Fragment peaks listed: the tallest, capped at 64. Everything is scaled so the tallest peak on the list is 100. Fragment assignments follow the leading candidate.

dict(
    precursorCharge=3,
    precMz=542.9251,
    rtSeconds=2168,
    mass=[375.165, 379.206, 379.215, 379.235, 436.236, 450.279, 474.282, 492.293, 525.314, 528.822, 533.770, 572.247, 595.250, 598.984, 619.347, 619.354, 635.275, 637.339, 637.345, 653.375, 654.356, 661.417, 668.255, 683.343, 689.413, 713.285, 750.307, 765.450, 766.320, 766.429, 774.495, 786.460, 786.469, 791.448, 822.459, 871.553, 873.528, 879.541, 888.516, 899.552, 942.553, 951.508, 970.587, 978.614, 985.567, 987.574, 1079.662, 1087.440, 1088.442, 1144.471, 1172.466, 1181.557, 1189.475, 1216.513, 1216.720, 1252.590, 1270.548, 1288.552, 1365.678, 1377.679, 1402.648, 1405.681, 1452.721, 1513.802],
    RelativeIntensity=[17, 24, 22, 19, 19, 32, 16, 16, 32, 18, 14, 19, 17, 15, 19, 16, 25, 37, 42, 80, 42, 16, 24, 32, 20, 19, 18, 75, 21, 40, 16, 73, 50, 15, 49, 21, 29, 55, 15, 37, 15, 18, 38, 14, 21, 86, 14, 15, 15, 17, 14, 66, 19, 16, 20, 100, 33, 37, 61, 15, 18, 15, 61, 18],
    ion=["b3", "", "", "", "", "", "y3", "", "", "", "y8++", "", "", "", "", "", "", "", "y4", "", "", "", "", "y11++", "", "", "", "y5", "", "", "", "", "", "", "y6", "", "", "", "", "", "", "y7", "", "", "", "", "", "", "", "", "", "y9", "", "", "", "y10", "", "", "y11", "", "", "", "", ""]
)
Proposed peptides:
1. M(+15.99)NLADN(+0.98)EGKYWLR (prob. 98%)
Mods: oxidation on M1 and deamidation on N6; Formula: C71H107N19O23S; Monoisotopic mass: 1625.7508 Da; Share of listed intensity explained: 26%; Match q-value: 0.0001; From protein: T9SS C-terminal target domain-containing protein (D1631_04930, A0A3M7TCW8); Position in protein: 582-594; Species: Chryseobacterium nematophagum; Observed mass: 1625.753 Da

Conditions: Organism of origin: Chryseobacterium nematophagum. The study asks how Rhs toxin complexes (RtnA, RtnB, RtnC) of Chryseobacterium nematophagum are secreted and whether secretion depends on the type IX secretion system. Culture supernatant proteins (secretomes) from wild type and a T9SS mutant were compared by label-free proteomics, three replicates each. The peptides come from proteins digested with trypsin. Spectra were acquired on timsTOF HT.